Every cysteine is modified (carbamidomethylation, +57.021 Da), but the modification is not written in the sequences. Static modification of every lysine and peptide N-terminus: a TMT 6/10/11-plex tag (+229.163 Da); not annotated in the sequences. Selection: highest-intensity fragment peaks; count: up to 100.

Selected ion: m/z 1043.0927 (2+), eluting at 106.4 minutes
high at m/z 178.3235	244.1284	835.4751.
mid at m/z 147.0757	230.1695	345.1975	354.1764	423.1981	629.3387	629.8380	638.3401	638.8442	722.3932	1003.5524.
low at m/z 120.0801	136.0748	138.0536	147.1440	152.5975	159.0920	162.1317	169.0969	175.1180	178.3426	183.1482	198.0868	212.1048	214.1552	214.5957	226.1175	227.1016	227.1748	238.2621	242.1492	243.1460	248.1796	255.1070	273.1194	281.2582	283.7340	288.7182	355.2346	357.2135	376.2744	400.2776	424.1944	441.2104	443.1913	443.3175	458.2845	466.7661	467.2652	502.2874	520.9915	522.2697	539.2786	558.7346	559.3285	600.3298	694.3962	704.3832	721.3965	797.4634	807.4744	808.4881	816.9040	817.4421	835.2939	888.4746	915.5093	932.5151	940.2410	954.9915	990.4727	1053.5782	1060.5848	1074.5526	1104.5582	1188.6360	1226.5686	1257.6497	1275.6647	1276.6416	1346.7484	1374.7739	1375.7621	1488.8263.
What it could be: {"N(+0.98)ITYLPAGQSVLLQLPQ": "firm"}
Calculated mass: 2084.1720 Da
Matched intensity: 57%
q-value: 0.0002
Protein match: Prohibitin 1 (PHB1, P35232)
Residues: 256-272
Neutral mass: 2084.171 Da
Stretches of unproven order: V11-Q14
Ions assigned: b5 (835.4751) | y2 (244.1284) | b4 (722.3932) | b1 (345.1975) | int. PAGQ (354.1764) | whole tag (230.1695) | b7 (1003.5524) | y1 (147.0757) | b8 (1060.5848) | a5 (807.4744) | b3 (559.3285) | b10-H2O (1257.6497) | a4 (694.3962) | b9 (1188.6360) | int. LQ (242.1492) | b2 (458.2845) | y3 (357.2135) | y2-NH3 (227.1016) | int. PA (169.0969) | imm Y (136.0748) | int. PAGQS (441.2104) | y2-H2O (226.1175) | int. LLQ (355.2346) | int. GQS-H2O (255.1070) | b10 (1275.6647) | b6 (932.5151) | b4-H2O (704.3832) | int. LQ-CO (214.1552) | int. LL (227.1748) | b6-NH3 (915.5093) | y13-NH3 (1346.7484) | int. GQS (273.1194)

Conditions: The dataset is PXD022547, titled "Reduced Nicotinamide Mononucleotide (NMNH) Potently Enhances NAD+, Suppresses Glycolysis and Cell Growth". Organism(s): Homo sapiens. Sample details: material: cultured cells. The proteins underwent trypsin digestion. MS2 spectra: HCD, acquired on Orbitrap Fusion Lumos.